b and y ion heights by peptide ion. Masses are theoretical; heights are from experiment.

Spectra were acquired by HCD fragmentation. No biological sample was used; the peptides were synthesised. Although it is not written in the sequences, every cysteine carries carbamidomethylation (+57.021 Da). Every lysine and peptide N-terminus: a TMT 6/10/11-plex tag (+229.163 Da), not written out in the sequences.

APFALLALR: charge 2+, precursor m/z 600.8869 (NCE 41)
[175.119 98] <y1>;
[288.203 8] <y2>;
[301.207 90] <b1>;
[359.240 10] <y3>;
[398.260 4] <b2>;
[402.261 2] <y7²⁺>;
[450.787 2] <y8²⁺>;
[472.324 9] <y4>;
[545.328 21] <b3>;
[585.408 12] <y5>;
[616.366 88] <b4>;
[656.445 19] <y6>;
[729.450 89] <b5>;
[803.514 14] <y7>;
[842.534 27] <b6>;
[900.567 100] <y8>;
[913.571 18] <b7>

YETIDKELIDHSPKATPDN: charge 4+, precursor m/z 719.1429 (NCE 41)
[133.061 8] <y1>;
[248.088 13] <y2>;
[345.140 38] <y3>;
[393.234 14] <b1>;
[446.188 4] <y4>;
[522.276 21] <b2>;
[604.850 22] <b6²⁺>;
[606.001 12] <b11³⁺>;
[623.324 22] <b3>;
[635.012 9] <b12³⁺>;
[667.363 2] <b13³⁺>;
[669.371 84] <b7²⁺>;
[725.913 48] <b8²⁺>;
[736.408 7] <b4>;
[782.455 24] <b9²⁺>;
[786.449 4] <b14³⁺>;
[810.128 2] <b15³⁺>;
[839.969 100] <b10²⁺>;
[851.435 27] <b5>;
[874.483 3] <y6>;
[908.498 5] <b11²⁺>;
[952.014 2] <b12²⁺>;
[971.536 11] <y7>;
[1058.568 2] <y8>;
[1337.735 1] <b7>;
[1450.819 2] <b8>

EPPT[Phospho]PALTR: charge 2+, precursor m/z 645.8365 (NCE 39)
[175.119 44] <y1>;
[276.167 6] <y2>;
[279.174 2] <y5²⁺>;
[359.213 100] <b1>;
[389.251 5] <y3>;
[456.266 11] <b2>;
[460.288 3] <y4>;
[557.341 83] <y5>;
[734.332 3] <b4>;
[932.460 2] <y8>

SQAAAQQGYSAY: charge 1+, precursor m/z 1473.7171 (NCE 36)
[182.081 2] <y1>;
[317.202 21] <b1>;
[445.261 52] <b2>;
[516.298 75] <b3>;
[587.335 100] <b4>;
[658.372 63] <b5>;
[786.431 45] <b6>;
[914.489 24] <b7>;
[971.511 18] <b8>;
[1134.574 8] <b9>;
[1221.606 4] <b10>

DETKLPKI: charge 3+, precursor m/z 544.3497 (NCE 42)
[132.102 3] <y1>;
[345.197 31] <b1>;
[466.776 31] <b4²⁺>;
[474.240 18] <b2>;
[489.360 10] <y2>;
[523.318 27] <b5²⁺>;
[528.881 4] <y5²⁺>;
[571.845 3] <b6²⁺>;
[575.287 11] <b3>;
[579.405 13] <y6²⁺>;
[586.413 100] <y3>;
[643.926 16] <y7²⁺>;
[699.497 16] <y4>;
[932.545 9] <b4>;
[1045.629 5] <b5>

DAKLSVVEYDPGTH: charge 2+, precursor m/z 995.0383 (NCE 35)
[156.077 86] <y1>;
[257.124 16] <y2>;
[314.146 9] <y3>;
[345.197 20] <b1>;
[411.199 100] <y4>;
[416.234 3] <b2>;
[526.226 4] <y5>;
[586.376 17] <b7²⁺>;
[650.897 24] <b8²⁺>;
[732.429 7] <b9²⁺>;
[773.492 16] <b3>;
[789.943 58] <b10²⁺>;
[838.469 3] <b11²⁺>;
[866.980 3] <b12²⁺>;
[886.576 11] <b4>;
[973.608 14] <b5>;
[1072.677 14] <b6>;
[1171.745 12] <b7>;
[1300.788 13] <b8>;
[1463.851 5] <b9>;
[1578.878 28] <b10>

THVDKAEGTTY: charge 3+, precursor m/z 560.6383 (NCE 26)
[182.081 27] <y1>;
[234.642 3] <b2²⁺>;
[283.129 41] <y2>;
[284.176 5] <b3²⁺>;
[331.218 2] <b1>;
[341.690 9] <b4²⁺>;
[384.177 2] <y3>;
[441.198 2] <y4>;
[468.277 17] <b2>;
[520.319 16] <b5²⁺>;
[555.837 32] <b6²⁺>;
[567.345 3] <b3>;
[570.241 3] <y5>;
[620.359 51] <b7²⁺>;
[641.278 2] <y6>;
[648.869 56] <b8²⁺>;
[682.372 5] <b4>;
[699.393 100] <b9²⁺>;
[749.917 51] <b10²⁺>;
[998.536 3] <y7>;
[1113.562 7] <y8>;
[1212.631 1] <y9>

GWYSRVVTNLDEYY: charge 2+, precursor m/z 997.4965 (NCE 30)
[182.081 5] <y1>;
[287.192 5] <b1>;
[345.145 11] <y2>;
[473.271 5] <b2>;
[539.306 4] <b7²⁺>;
[589.830 2] <b8²⁺>;
[636.334 4] <b3>;
[646.851 11] <b9²⁺>;
[703.393 8] <b10²⁺>;
[723.366 1] <b4>;
[760.907 100] <b11²⁺>;
[825.428 66] <b12²⁺>;
[879.467 2] <b5>;
[906.960 26] <b13²⁺>;
[978.536 1] <b6>;
[1077.604 4] <b7>;
[1178.652 1] <b8>;
[1292.695 2] <b9>;
[1520.806 2] <b11>

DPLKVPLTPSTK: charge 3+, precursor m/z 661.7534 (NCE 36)
[331.208 6] <y4²⁺>;
[345.197 39] <b1>;
[376.276 10] <y1>;
[381.732 2] <y5²⁺>;
[442.250 1] <b2>;
[456.800 41] <b4²⁺>;
[477.323 7] <y2>;
[486.800 2] <y7²⁺>;
[506.334 60] <b5²⁺>;
[554.860 7] <b6²⁺>;
[564.355 8] <y3>;
[611.402 28] <b7²⁺>;
[661.408 100] <y4>;
[661.926 19] <b8²⁺>;
[714.963 3] <y9²⁺>;
[753.968 2] <b10²⁺>;
[762.456 20] <y5>;
[771.505 1] <y10²⁺>;
[820.032 33] <y11²⁺>;
[875.540 4] <y6>;
[912.592 9] <b4>;
[972.593 43] <y7>;
[1011.660 9] <b5>;
[1071.661 6] <y8>;
[1221.797 2] <b7>;
[1322.845 3] <b8>